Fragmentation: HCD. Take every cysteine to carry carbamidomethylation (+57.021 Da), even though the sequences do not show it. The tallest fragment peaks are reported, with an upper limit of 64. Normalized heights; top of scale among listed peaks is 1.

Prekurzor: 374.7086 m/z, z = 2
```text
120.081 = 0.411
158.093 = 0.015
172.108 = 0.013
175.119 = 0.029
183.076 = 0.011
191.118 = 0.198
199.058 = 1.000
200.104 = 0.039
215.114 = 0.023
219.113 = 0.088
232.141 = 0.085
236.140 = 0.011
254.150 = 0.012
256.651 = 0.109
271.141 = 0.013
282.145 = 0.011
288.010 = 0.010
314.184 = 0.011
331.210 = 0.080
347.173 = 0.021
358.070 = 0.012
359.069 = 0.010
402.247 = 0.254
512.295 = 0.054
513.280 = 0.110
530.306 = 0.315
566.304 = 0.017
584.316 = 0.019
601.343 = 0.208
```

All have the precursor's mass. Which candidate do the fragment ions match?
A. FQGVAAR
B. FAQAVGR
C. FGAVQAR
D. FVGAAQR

Answer: B (FAQAVGR).

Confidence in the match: 99%
Ions assigned: 120.081 (imm. F), 158.093 (y1-NH3), 172.108 (int AQ-CO), 175.119 (y1), 191.118 (a2), 200.104 (int AQ), 215.114 (y2-NH3), 219.113 (b2), 232.141 (y2), 271.141 (int AQA), 314.184 (y3-NH3), 331.210 (y3), 347.173 (b3), 402.247 (y4), 513.280 (y5-NH3), 530.306 (y5), 584.316 (y6-NH3), 601.343 (y6)